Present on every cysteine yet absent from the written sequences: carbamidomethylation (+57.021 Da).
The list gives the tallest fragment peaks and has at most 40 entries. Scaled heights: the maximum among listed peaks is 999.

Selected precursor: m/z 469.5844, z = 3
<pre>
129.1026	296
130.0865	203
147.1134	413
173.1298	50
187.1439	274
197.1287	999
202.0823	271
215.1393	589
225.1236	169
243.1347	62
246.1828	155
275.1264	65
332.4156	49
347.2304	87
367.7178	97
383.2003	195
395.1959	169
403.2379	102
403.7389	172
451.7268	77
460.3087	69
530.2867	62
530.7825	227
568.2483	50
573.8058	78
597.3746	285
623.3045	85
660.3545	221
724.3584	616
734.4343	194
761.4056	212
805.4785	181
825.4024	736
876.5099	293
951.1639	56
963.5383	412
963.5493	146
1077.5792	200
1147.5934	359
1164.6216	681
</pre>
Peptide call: ELSNSAAHHLTVK 0.99
Modifications: none; Chemical formula: C60H99N19O20; Calculated monoisotopic mass: 1405.7314 Da; Explained intensity: 57%; Source protein: Elongator complex protein 2 (LOC113504443, A0A7E5WQA6); Taxon: Trichoplusia ni; Residues whose order the peaks leave open: E1-L2
Interpreted peaks:
<pre>
129.1026	296 (y1-H2O)
130.0865	203 (y1-NH3)
147.1134	413 (y1)
173.1298	50 (unassigned)
187.1439	274 (unassigned)
197.1287	999 (unassigned)
202.0823	271 (internal-SN)
215.1393	589 (a2)
225.1236	169 (b2-H2O)
243.1347	62 (b2)
246.1828	155 (y2)
275.1264	65 (internal-HH)
332.4156	49 (unassigned)
347.2304	87 (y3)
367.7178	97 (y6(2+))
383.2003	195 (unassigned)
395.1959	169 (unassigned)
403.2379	102 (y7(2+))
403.7389	172 (unassigned)
451.7268	77 (unassigned)
460.3087	69 (y4)
530.2867	62 (y10-H2O(2+))
530.7825	227 (y10-NH3(2+))
568.2483	50 (unassigned)
573.8058	78 (y11-H2O(2+))
597.3746	285 (y5)
623.3045	85 (unassigned)
660.3545	221 (unassigned)
724.3584	616 (unassigned)
734.4343	194 (y6)
761.4056	212 (unassigned)
805.4785	181 (y7)
825.4024	736 (unassigned)
876.5099	293 (y8)
951.1639	56 (unassigned)
963.5383	412 (y9)
963.5493	146 (unassigned)
1077.5792	200 (y10)
1147.5934	359 (y11-NH3)
1164.6216	681 (y11)
</pre>

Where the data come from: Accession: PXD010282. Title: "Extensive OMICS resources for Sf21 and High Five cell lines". Species in the dataset: Spodoptera frugiperda and Trichoplusia ni. Sample details: strain: High Five; material: cells; extract: tryptic peptides, high pH reversed-phase prefractionated; method: MaxQuant Andromeda peak list, HCD FTMS. Digestion: trypsin. These are deconvoluted peaks, so an ion of higher charge, the precursor included, can appear at its 1+ m/z.